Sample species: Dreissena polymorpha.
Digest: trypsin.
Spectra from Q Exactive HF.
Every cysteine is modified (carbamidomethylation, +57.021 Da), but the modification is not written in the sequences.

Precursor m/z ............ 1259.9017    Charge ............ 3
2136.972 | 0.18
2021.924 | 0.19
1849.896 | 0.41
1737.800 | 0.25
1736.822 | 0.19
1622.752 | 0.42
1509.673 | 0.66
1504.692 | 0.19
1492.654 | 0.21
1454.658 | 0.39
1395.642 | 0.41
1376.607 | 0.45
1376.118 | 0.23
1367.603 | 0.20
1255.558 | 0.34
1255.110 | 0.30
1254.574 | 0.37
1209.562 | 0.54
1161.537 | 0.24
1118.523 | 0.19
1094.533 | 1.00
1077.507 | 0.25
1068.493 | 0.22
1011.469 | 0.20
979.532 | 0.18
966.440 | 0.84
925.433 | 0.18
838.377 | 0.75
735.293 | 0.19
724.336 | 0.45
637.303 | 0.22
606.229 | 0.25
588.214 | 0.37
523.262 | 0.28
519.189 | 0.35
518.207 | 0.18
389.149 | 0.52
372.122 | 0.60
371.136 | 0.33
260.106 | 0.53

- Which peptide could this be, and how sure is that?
  #1 QMEFSFTGVNEGESVNGDLNLNWDKQNSNSNFR 0.99

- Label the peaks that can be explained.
  1094.533 y9
966.440 y8
838.377 y7
1509.673 y12
372.122 b3-NH3
1209.562 y10
260.106 b2
389.149 b3
724.336 y6
1622.752 y13
1849.896 y15
1395.642 y11
1254.574 y22 2+
519.189 b4-NH3
371.136 b3-H2O
523.262 y4
606.229 b5-NH3
1077.507 y9-NH3
1161.537 y20 2+
1376.118 y24 2+
1068.493 y18 2+
637.303 y5
1492.654 y12-NH3
1011.469 y17 2+
1367.603 y24-NH3 2+
1504.692 y27 2+
2021.924 y17
1736.822 y14
925.433 y15 2+
518.207 b4-H2O

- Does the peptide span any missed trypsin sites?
  Yes, 1; the enzyme did not cut after K25.

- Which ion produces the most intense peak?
  The ion observed at m/z 1094.533 is y9. It represents the last 9 residues (KQNSNSNFR), charge 1+.

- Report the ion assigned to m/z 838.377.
  At m/z 838.377 the ion is y7, which denotes the last 7 residues (NSNSNFR), charge 1+.